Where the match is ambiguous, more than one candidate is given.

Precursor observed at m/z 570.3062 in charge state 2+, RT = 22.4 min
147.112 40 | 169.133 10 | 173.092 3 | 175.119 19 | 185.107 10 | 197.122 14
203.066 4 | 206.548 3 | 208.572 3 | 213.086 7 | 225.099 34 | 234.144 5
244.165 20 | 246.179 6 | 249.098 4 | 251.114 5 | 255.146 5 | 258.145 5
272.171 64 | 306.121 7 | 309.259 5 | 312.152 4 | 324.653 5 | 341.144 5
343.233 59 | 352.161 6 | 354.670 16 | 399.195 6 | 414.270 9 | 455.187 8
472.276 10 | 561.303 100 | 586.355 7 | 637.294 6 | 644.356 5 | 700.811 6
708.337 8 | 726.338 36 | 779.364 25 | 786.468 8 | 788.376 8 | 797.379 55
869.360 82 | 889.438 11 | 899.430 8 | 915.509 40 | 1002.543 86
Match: HSETVTAAPVK
Match confidence: 0.99
Runners-up: none found
Mods: none
Molecular formula: C49H82N14O17
Monoisotopic mass: 1138.5982 Da
Precursor mass error: -0.3 ppm
Intensity explained: 62%
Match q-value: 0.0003
Species: Arabidopsis thaliana
Neutral mass: 1138.598 Da
Stretches of unproven order: T6-A7
Labelled peaks:
147.112 40 <y1> | 169.133 10 <?> | 173.092 3 <internal TA> | 175.119 19 <?> | 185.107 10 <?> | 197.122 14 <?>
203.066 4 <?> | 206.548 3 <?> | 208.572 3 <?> | 213.086 7 <?> | 225.099 34 <b2> | 234.144 5 <?>
244.165 20 <?> | 246.179 6 <y2> | 249.098 4 <?> | 251.114 5 <?> | 255.146 5 <?> | 258.145 5 <?>
272.171 64 <?> | 306.121 7 <?> | 309.259 5 <?> | 312.152 4 <?> | 324.653 5 <?> | 341.144 5 <?>
343.233 59 <y3> | 352.161 6 <?> | 354.670 16 <b7-H2O 2+> | 399.195 6 <b8 2+> | 414.270 9 <y4> | 455.187 8 <b4>
472.276 10 <?> | 561.303 100 <precursor-H2O 2+> | 586.355 7 <y6> | 637.294 6 <b6-H2O> | 644.356 5 <?> | 700.811 6 <?>
708.337 8 <b7-H2O> | 726.338 36 <b7> | 779.364 25 <b8-H2O> | 786.468 8 <y8> | 788.376 8 <?> | 797.379 55 <b8>
869.360 82 <?> | 889.438 11 <?> | 899.430 8 <?> | 915.509 40 <y9> | 1002.543 86 <y10>

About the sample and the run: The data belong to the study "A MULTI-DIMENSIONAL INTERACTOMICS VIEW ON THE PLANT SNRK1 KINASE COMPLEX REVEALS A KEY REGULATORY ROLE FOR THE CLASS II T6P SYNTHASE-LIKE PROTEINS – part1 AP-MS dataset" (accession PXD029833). The sample under study is from Arabidopsis thaliana. The sample was digested using trypsin.